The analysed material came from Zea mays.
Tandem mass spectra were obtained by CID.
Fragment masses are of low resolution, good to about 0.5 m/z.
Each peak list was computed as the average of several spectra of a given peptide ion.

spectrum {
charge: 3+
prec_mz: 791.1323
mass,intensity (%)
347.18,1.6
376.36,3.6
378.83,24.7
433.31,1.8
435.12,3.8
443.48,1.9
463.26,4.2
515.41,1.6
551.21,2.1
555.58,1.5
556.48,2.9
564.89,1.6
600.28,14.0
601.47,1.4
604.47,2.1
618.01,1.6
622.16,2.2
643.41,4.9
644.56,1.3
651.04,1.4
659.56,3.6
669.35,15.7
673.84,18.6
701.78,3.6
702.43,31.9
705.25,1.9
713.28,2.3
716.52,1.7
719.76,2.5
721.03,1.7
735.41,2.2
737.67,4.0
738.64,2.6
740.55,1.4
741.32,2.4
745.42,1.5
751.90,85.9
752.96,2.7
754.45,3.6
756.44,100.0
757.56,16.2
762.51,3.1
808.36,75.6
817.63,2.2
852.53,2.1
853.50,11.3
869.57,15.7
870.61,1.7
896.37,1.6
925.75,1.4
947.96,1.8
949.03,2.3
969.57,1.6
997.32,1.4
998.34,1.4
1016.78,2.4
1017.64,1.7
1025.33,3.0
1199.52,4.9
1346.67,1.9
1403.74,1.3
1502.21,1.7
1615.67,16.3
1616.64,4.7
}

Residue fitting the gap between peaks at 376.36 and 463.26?
The step is 86.90; serine (S) has residue mass 87.03 and matches it.

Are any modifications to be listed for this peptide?
Yes, report a TMT 6/10/11-plex tag on the N-terminus, carbamidomethylation on C7 and a TMT 6/10/11-plex tag on K18.

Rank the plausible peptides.
(tmt)-NVILLAC(cam)DAFGVLPPVSK(tmt) (confidence 99%)

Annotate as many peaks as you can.
376.36 is y1, 378.83 is y5 2+, 463.26 is y2, 556.48 is b3, 600.28 is b9 2+, 659.56 is y4, 669.35 is b4, 673.84 is b10 2+, 702.43 is b11 2+, 751.90 is b12 2+, 754.45 is a5, 756.44 is y5, 757.56 is y5 iso1, 808.36 is b13 2+, 853.50 is b6, 869.57 is y6, 870.61 is y6 iso1, 1199.52 is b9, 1346.67 is b10, 1403.74 is b11, 1615.67 is b13, 1616.64 is b13 iso1

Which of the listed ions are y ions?
y1, y2, y4, y5 and y6.

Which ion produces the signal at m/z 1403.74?
m/z 1403.74 corresponds to b11, i.e. the first 11 residues (NVILLACDAFG), charge 1+.

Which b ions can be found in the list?
b3, b4, b6, b9, b10, b11, b12 and b13.

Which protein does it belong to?
Phosphoenolpyruvate carboxykinase (ATP) (Q9SLZ0), residues 472 to 489.